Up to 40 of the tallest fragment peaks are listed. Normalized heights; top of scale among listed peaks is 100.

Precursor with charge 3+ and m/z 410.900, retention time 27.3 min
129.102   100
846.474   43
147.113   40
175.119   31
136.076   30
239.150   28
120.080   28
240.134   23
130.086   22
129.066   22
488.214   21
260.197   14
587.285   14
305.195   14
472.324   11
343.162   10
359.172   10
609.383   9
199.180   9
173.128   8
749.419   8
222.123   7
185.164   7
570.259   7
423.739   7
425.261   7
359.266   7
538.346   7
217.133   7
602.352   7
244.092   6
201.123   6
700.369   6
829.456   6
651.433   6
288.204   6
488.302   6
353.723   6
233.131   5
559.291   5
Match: GAQKPFNEVIK
Chance of being right: 0.99
Theoretical neutral mass: 1229.6768 Da | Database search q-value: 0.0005 | Observed mass: 1229.678 Da
Fragment annotation:
| m/z | ion |
|---|---|
| 147.113 | y1 |
| 260.197 | y2 |
| 359.266 | y3 |
| 488.302 | y4 |
| 602.352 | y5 |
| 749.419 | y6 |
| 846.474 | y7 |
| 423.739 | y7^2 |
| 129.066 | b2 |
| 129.102 | y1-H2O |
| 130.086 | y1-NH3 |
| 343.162 | NEV internal |
| 359.172 | PFN internal |
| 488.214 | PFNE internal |
| 587.285 | PFNEV internal |
| 700.369 | PFNEVI internal |
| 120.080 | immonium F |

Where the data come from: Protease for the digest: trypsin. Measured on Orbitrap Fusion Lumos.